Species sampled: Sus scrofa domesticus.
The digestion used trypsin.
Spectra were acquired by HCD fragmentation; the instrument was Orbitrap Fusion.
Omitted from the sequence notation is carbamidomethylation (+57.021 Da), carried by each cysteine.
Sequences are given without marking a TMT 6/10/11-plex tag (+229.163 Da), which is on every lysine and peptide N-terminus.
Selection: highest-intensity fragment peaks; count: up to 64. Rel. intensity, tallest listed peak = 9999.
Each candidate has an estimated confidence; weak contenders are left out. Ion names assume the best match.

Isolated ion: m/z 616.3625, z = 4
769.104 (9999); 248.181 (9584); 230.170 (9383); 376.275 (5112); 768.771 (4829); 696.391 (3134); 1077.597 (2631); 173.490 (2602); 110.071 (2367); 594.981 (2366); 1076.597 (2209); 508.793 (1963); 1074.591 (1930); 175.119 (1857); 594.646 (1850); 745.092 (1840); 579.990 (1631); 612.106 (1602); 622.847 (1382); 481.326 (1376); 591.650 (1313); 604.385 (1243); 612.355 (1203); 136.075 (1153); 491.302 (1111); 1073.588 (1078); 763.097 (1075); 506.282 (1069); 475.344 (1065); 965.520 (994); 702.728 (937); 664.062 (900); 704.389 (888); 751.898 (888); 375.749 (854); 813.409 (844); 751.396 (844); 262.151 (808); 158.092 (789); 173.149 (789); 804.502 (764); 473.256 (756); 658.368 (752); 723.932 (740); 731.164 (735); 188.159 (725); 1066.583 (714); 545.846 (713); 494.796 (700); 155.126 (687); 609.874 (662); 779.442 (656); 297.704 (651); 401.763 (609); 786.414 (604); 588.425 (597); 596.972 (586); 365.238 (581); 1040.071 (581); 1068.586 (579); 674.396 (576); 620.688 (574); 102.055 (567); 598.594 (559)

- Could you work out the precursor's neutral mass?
  Using (m/z − 1.00728) × 4, the mass is 2461.421 Da.

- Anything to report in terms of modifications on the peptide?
  No modification to report.

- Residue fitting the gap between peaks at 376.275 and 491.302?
  The peaks are 115.027 apart, matching aspartate (D) with residue mass 115.027.

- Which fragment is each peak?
  * 376.275 = y1 +K
* 491.302 = y2 +D
* 604.385 = y3 +L
* 481.326 = y4(2+) +K
* 545.846 = y5(2+) +E
* 609.874 = y6(2+) +Q
* 674.396 = y7(2+) +E
* 723.932 = y8(2+) +V
* 664.062 = y11(3+) +KGE
* 473.256 = b2 +NE
* 508.793 = b5(2+) +KGE
* 622.847 = b7(2+) +VE
* 751.396 = b9(2+) +QE
* 696.391 = b12(3+) +KLD
* 779.442 = y9-H2O(2+)
* 612.106 = p-NH3(4+)
* 102.055 = E immonium
* 230.170 = intact tag
* 612.355 = p-NH3(4+)+i
* 751.898 = b9(2+)+i

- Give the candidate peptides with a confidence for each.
  NEKGEVEQEKLDK
Confidence: 0.99
Competing matches: n/a

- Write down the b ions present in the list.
  b2, b5, b7, b9 and b12.

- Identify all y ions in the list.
  y1, y2, y3, y4, y5, y6, y7, y8 and y11.

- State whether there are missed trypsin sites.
  Cleavage did not occur after K3 and K10; the total is 2.